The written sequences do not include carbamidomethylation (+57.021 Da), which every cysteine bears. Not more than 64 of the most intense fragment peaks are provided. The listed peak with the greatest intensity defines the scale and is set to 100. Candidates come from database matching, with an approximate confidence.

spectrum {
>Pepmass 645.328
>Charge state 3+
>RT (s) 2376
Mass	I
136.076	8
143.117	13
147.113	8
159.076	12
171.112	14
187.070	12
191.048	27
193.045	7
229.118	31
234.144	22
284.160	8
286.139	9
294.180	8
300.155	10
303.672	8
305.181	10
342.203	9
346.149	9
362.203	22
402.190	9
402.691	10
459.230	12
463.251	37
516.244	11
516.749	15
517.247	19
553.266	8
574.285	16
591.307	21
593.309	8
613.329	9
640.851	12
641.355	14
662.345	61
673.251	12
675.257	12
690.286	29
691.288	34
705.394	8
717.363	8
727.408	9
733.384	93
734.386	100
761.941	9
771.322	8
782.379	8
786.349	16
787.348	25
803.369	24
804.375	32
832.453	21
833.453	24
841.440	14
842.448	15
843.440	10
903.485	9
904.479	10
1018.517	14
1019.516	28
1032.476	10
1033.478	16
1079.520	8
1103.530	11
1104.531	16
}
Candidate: M[Oxidation]NK[Carbamyl]QELIDAVAAQTGASK (weak, 55%) / [Carbamyl]-M[Oxidation]NKQELIDAVAAQTGASK (very weak, 35%)
The peaks do not settle the modification site.
Observed mass: 1932.962 Da
Fragment matches, assuming the first: [(147.113, "y1"), (234.144, "y2"), (305.181, "y3"), (362.203, "y4"), (463.251, "y5"), (591.307, "y6"), (662.345, "y7"), (733.384, "y8"), (832.453, "y9"), (903.485, "y10"), (1018.517, "y11"), (690.286, "b5"), (803.369, "b6"), (402.190, "b6(2+)"), (516.244, "b8(2+)"), (574.285, "y6-NH3"), (786.349, "b6-NH3"), (286.139, "internal DAV"), (300.155, "internal IDA"), (342.203, "internal LID")]

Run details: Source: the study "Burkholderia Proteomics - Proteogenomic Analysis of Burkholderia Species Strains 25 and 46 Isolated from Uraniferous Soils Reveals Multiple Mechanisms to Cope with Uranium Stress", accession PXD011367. The sample is from Burkholderia sp. H5.7(2011). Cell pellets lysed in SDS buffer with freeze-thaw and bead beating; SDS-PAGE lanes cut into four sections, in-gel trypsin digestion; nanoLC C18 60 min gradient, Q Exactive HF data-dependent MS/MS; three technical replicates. Experimental condition: strain: SRS-46; genome: SAMN08567954; material: cells; treatment: untreated (no uranium); dose: 0 µM uranium; time: 1 day; medium: 4 M medium with 0.04% yeast extract. Cleaved with trypsin.